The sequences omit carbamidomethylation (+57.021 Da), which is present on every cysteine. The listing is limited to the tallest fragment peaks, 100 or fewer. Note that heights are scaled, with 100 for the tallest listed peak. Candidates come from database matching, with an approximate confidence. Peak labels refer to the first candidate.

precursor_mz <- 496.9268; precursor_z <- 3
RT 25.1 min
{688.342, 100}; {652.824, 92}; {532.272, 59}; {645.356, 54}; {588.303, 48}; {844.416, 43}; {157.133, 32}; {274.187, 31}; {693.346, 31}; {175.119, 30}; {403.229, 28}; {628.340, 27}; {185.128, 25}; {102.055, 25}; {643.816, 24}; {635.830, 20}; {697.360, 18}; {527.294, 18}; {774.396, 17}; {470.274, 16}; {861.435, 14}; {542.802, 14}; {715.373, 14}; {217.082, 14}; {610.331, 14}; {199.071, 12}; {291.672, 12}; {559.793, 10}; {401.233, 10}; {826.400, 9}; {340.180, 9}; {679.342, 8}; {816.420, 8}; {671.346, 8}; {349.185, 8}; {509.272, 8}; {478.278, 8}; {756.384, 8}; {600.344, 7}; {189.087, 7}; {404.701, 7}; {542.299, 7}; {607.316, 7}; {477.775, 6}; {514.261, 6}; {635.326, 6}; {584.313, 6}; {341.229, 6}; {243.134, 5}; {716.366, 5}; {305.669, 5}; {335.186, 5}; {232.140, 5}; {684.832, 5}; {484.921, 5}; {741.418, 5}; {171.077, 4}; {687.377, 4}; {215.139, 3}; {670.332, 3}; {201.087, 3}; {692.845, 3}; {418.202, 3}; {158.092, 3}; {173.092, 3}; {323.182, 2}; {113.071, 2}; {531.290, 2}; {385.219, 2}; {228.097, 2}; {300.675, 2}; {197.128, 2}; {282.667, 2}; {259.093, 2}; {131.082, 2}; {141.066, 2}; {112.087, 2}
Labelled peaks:
175.119: y1 +R
274.187: y2 +V
403.229: y3 +E
532.272: y4 +E
645.356: y5 +L
323.182: y5^2
774.396: y6 +E
861.435: y7 +S
341.229: b3 +RIA
470.274: b4 +E
527.294: b5 +G
628.340: b6 +T
715.373: b7 +S
844.416: b8 +E
158.092: y1-NH3
385.219: y3-H2O
514.261: y4-H2O
756.384: y6-H2O
610.331: b6-H2O
305.669: b6-H2O^2
697.360: b7-H2O
349.185: b7-H2O^2
826.400: b8-H2O
600.344: a6
687.377: a7
816.420: a8
157.133: internal IA-CO
171.077: internal TS-H2O
173.092: internal AE-CO
185.128: internal IA
189.087: internal TS
199.071: internal SE-H2O
201.087: internal AE
215.139: internal EL-CO
217.082: internal SE
243.134: internal EL
259.093: internal EE
102.055: imm. E
112.087: imm. R-NH3
Best candidate: RIAEGTSELEEVR - 99%
Calculated mass: 1487.7580 Da
Explained intensity: 54%
Backbone bonds with an ion: 10 of 12
Species: Toxoplasma gondii

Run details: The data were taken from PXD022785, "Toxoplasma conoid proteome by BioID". The sample is from Toxoplasma gondii RH. Conditions of this sample: strain: RH Δku80 TATi; material: tachyzoites; treatment: biotin; dose: 150 µM; time: 24 h; medium: ED1 medium in human foreskin fibroblasts; extract: streptavidin pulldown. The proteins were cleaved with trypsin. The spectra were recorded on Q Exactive.